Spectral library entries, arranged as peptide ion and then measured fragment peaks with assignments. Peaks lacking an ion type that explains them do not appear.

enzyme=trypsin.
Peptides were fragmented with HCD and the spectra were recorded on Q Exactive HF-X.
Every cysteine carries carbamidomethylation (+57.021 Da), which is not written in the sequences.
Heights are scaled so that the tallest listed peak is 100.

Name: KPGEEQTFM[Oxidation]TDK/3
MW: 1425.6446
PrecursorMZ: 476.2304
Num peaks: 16
101.0729 20 imm Q
120.0828 67 imm F
129.1042 100 y1-H2O
130.0885 25 y1-NH3
147.1152 40 y1
226.1591 19 b2
345.1824 13 y3-H2O
363.1895 35 y3
412.2254 15 b4
510.2298 58 y4
541.2662 34 b5
593.3035 32 y5-CH4SO
657.2989 49 y5
669.3329 29 b6
758.3555 28 y6
770.3798 18 b7
How sure: almost certain

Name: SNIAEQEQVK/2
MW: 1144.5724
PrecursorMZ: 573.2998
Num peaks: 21
101.0726 3 imm Q
102.0568 5 imm E
129.1043 66 y1-H2O
130.0886 8 y1-NH3
147.1148 14 y1
174.0898 4 a2
185.0587 9 b2-NH3
202.0851 100 b2
228.1740 54 y2-H2O
246.1853 5 y2
287.1763 6 a3
298.1446 6 b3-NH3
315.1710 20 b3
374.2467 5 y3
503.2896 8 y4
564.7919 4 precursor-NH3++
614.3182 4 y5-NH3
631.3505 12 y5
742.3839 4 y6-H2O
760.3937 32 y6
831.4325 66 y7
How sure: almost certain

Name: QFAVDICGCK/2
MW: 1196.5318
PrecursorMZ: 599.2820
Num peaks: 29
101.0728 6 a1
101.1092 6 imm K
120.0827 34 imm F
129.1043 100 y1-H2O
130.0885 16 y1-NH3
143.1200 14 int. AV-CO
147.1150 33 y1
171.1153 13 int. AV
201.1252 9 int. DI-CO
229.1215 17 int. DI
248.1427 24 a2
258.1255 15 b2-H2O
259.1105 7 b2-NH3
276.1384 11 b2
286.1432 7 int. AVD
307.1473 10 y2
328.1925 6 int. VDI
329.1635 8 b3-H2O
330.1486 18 b3-NH3
347.1769 10 b3
364.1698 21 y3
399.2312 10 int. AVDI
524.2029 35 y4
543.2656 16 b5-H2O
590.2740 59 precursor-H2O++
637.2878 31 y5
752.3168 66 y6
851.3868 26 y7
922.4255 42 y8
How sure: almost certain